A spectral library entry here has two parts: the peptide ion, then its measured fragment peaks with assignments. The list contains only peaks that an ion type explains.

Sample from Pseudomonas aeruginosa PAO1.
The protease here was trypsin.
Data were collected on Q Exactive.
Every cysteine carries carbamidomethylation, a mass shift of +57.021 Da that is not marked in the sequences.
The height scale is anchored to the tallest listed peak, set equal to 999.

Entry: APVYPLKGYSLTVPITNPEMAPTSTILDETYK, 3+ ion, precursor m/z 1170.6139
	268.16:124 "b3"
	294.18:139 "int PIT-H2O"
	310.17:26 "y2"
	312.19:118 "int PIT"
	313.15:25 "int TNP"
	339.24:30 "int PLK"
	341.15:26 "int NPE"
	358.14:101 "int PEM"
	360.19:30 "int PVY"
	403.23:86 "a4"
	426.23:190 "int PITN"
	429.18:93 "int PEMA"
	431.23:124 "b4"
	540.26:40 "y4"
	634.33:32 "y11++"
	636.85:50 "b12-H2O++"
	637.35:126 "b12-NH3++"
	652.33:55 "int PITNPE"
	655.29:97 "y5"
	686.39:44 "b13-H2O++"
	686.88:51 "b13-NH3++"
	768.38:56 "y6"
	842.48:39 "b16-NH3++"
	848.41:57 "y15++"
	881.46:39 "y7"
	982.50:47 "y8"
	1061.02:34 "y19++"
	1069.55:86 "y9"
	1267.64:999 "y11"
	1272.68:48 "b12-H2O"
	1290.70:43 "b12"
	1338.68:407 "y12"
	1371.76:174 "b13-H2O"
	1389.78:559 "b13"
	1469.71:205 "y13"
	1598.75:54 "y14"
	1695.81:500 "y15"
	1696.81:599 "y15 iso1"
	1809.85:96 "y16"
	1815.01:87 "b17"
	1816.01:143 "b17 iso1"
	1910.91:43 "y17"
	2121.03:100 "y19"
	2122.04:152 "y19 iso1"
ID confidence: 99%

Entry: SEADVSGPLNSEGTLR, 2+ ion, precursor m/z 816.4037
	159.08:29 "int GT"
	175.12:134 "y1"
	187.11:25 "int VS"
	189.09:43 "a2"
	217.08:315 "b2"
	228.13:23 "int LN"
	286.14:38 "int ADV"
	288.12:94 "b3"
	288.20:23 "y2"
	316.11:34 "int EAD"
	385.13:76 "b4-H2O"
	403.15:347 "b4"
	446.27:88 "y4"
	474.22:80 "a5"
	484.21:37 "b5-H2O"
	493.77:32 "y9++"
	502.21:29 "b5"
	646.27:25 "b7"
	662.35:129 "y6"
	776.39:99 "y7"
	807.40:29 "precursor-H2O++"
	986.52:342 "y9"
	1043.55:500 "y10"
	1113.57:35 "y11-NH3"
	1130.58:999 "y11"
	1229.65:106 "y12"
	1344.66:73 "y13"
	1415.72:27 "y14"
ID confidence: 90%

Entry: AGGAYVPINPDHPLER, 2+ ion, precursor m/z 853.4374
	175.12:43 "y1"
	257.12:165 "b4"
	392.19:128 "a5"
	420.19:223 "b5"
	491.26:147 "a6"
	514.30:53 "y4"
	519.26:60 "b6"
	594.31:52 "y10++"
	594.81:54 "y10++ iso1"
	651.36:239 "y5"
	844.93:44 "precursor-NH3++"
	863.44:175 "y7"
	977.48:47 "y8"
	1187.61:999 "y10"
ID confidence: 99%

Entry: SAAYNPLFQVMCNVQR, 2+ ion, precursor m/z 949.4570
	131.08:40 "a2"
	136.08:154 "Y immonium"
	159.08:124 "b2"
	175.12:67 "y1"
	183.15:73 "int PL-CO"
	207.11:57 "int AY-CO"
	211.14:63 "int PL"
	212.10:35 "b3-H2O"
	230.11:257 "b3"
	235.11:48 "int AY"
	276.13:20 "int FQ"
	278.11:104 "int YN"
	303.18:71 "y2"
	325.18:46 "int NPL"
	349.15:79 "int AYN"
	358.21:39 "int PLF"
	365.18:73 "a4"
	375.16:28 "b4-H2O"
	393.17:54 "b4"
	402.25:32 "y3"
	479.22:17 "a5"
	486.27:66 "int PLFQ"
	489.21:34 "b5-H2O"
	490.19:95 "b5-NH3"
	507.22:49 "b5"
	516.29:69 "y4"
	585.34:45 "int PLFQV"
	587.24:36 "b6-NH3"
	604.27:22 "b6"
	676.32:163 "y5"
	696.35:129 "y11++"
	700.33:45 "b7-NH3"
	717.35:28 "b7"
	753.37:15 "y12++"
	807.36:326 "y6"
	847.40:16 "b8-NH3"
	864.43:26 "b8"
	906.42:260 "y7"
	1017.46:49 "y8-NH3"
	1034.48:411 "y8"
	1164.53:21 "y9-NH3"
	1181.55:432 "y9"
	1294.64:114 "y10"
	1374.67:49 "y11-NH3"
	1391.69:999 "y11"
	1488.69:18 "y12-NH3"
	1505.73:233 "y12"
	1668.78:25 "y13"
ID confidence: 99%

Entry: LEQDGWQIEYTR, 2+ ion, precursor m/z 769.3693
	159.09:138 "W immonium"
	175.12:378 "y1"
	215.14:688 "a2"
	243.13:655 "b2"
	244.09:115 "int QD"
	276.17:116 "y2"
	359.13:80 "int DGW"
	439.23:487 "y3"
	486.21:83 "b4"
	568.27:674 "y4"
	639.30:448 "y10-H2O++"
	681.35:688 "y5"
	729.31:83 "b6"
	791.40:102 "y6-H2O"
	792.39:130 "y6-NH3"
	809.42:817 "y6"
	995.49:384 "y7"
	1052.52:999 "y8"
	1167.54:974 "y9"
	1278.57:110 "y10-NH3"
	1295.61:431 "y10"
ID confidence: 99%